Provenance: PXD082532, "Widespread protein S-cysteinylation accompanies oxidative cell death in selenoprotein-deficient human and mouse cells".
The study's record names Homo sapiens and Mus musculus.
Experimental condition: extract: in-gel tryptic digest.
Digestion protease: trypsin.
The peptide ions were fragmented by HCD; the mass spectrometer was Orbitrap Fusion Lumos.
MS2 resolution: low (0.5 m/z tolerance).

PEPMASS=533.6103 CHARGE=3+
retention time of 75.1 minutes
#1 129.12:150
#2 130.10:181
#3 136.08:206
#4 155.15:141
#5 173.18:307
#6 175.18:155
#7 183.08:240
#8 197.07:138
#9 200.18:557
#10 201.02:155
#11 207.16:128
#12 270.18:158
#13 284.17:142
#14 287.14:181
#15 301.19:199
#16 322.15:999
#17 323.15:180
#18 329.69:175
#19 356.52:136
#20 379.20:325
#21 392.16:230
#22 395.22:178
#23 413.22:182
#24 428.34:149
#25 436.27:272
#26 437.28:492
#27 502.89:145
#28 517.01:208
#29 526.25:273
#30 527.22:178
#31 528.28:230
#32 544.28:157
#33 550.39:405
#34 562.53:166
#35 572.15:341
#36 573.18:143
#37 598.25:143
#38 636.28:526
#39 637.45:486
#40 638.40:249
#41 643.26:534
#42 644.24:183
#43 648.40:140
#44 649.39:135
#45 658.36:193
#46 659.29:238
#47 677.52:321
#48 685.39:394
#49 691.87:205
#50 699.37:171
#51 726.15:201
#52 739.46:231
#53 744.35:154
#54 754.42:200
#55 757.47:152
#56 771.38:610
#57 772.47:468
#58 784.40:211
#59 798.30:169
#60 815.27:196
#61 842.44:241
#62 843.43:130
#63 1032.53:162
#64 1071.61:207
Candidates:
- [Acetyl]-VSTTLNVAQAYYAR (confidence 65%)
Observed mass: 1597.809 Da
Peak assignments:
#1 129.12:150 <?>
#2 130.10:181 <?>
#3 136.08:206 <imm(Y)>
#4 155.15:141 <?>
#5 173.18:307 <?>
#6 175.18:155 <y1>
#7 183.08:240 <?>
#8 197.07:138 <?>
#9 200.18:557 <?>
#10 201.02:155 <?>
#11 207.16:128 <?>
#12 270.18:158 <?>
#13 284.17:142 <?>
#14 287.14:181 <?>
#15 301.19:199 <?>
#16 322.15:999 <y5 2+>
#17 323.15:180 <?>
#18 329.69:175 <?>
#19 356.52:136 <?>
#20 379.20:325 <b7 2+>
#21 392.16:230 <y3-NH3>
#22 395.22:178 <?>
#23 413.22:182 <?>
#24 428.34:149 <?>
#25 436.27:272 <?>
#26 437.28:492 <?>
#27 502.89:145 <?>
#28 517.01:208 <?>
#29 526.25:273 <b5-H2O>
#30 527.22:178 <?>
#31 528.28:230 <y9 2+>
#32 544.28:157 <b5>
#33 550.39:405 <?>
#34 562.53:166 <?>
#35 572.15:341 <y4>
#36 573.18:143 <y4 isotope>
#37 598.25:143 <?>
#38 636.28:526 <?>
#39 637.45:486 <?>
#40 638.40:249 <?>
#41 643.26:534 <y5>
#42 644.24:183 <y5 isotope>
#43 648.40:140 <?>
#44 649.39:135 <?>
#45 658.36:193 <b6>
#46 659.29:238 <?>
#47 677.52:321 <b12 2+>
#48 685.39:394 <?>
#49 691.87:205 <?>
#50 699.37:171 <?>
#51 726.15:201 <?>
#52 739.46:231 <?>
#53 744.35:154 <?>
#54 754.42:200 <y6-NH3>
#55 757.47:152 <b7>
#56 771.38:610 <y6>
#57 772.47:468 <?>
#58 784.40:211 <?>
#59 798.30:169 <?>
#60 815.27:196 <?>
#61 842.44:241 <y7>
#62 843.43:130 <y7 isotope>
#63 1032.53:162 <?>
#64 1071.61:207 <?>